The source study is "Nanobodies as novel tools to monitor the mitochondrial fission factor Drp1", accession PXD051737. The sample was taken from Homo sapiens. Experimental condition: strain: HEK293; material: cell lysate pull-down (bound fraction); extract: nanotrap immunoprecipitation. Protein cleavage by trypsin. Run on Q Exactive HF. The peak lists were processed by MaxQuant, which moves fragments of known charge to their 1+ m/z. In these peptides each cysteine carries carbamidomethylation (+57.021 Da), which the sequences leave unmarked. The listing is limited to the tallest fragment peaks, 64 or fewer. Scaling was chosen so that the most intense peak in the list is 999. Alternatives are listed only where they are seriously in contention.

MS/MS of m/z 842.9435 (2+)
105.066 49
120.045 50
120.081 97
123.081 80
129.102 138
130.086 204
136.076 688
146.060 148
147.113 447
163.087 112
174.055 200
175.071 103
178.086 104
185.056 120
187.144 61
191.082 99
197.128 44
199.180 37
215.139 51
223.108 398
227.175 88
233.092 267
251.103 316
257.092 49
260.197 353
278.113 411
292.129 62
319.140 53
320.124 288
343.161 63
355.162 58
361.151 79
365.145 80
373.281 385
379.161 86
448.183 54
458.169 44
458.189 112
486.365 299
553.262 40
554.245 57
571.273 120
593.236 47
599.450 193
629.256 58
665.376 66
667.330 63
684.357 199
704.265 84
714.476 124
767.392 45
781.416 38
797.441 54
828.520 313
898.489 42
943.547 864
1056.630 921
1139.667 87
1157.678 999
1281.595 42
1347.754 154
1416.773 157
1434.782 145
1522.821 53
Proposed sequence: YSSW(+3.99)TLDNDILLIK
Chance of being right: 0.90
Also possible: none in contention
Chemical formula: C77H121N17O25
Order not fixed by the main ion series: Y1-S2
Fragment ions:
y(1)-H2O	129.102
y(1)-NH3	130.086
immonium Y	136.076
y(1)	147.113
SS internal	175.071
TL-CO internal	187.144
TL-H2O internal	197.128
IL-CO internal	199.180
TL internal	215.139
a(2)	223.108
IL internal	227.175
b(2)-H2O	233.092
b(2)	251.103
y(2)	260.197
SW(+3.99) internal	278.113
W(+3.99)T internal	292.129
b(3)-H2O	320.124
LDN internal	343.161
SW(+3.99)T-H2O internal	361.151
SSW(+3.99) internal	365.145
y(3)	373.281
SW(+3.99)T internal	379.161
LDND internal	458.189
y(4)	486.365
y(5)	599.450
b(5)	629.256
y(11)-H2O 2+	665.376
y(6)	714.476
y(7)	828.520
y(8)	943.547
y(9)	1056.630
y(10)-H2O	1139.667
y(10)	1157.678
y(11)	1347.754
y(12)-H2O	1416.773
y(12)	1434.782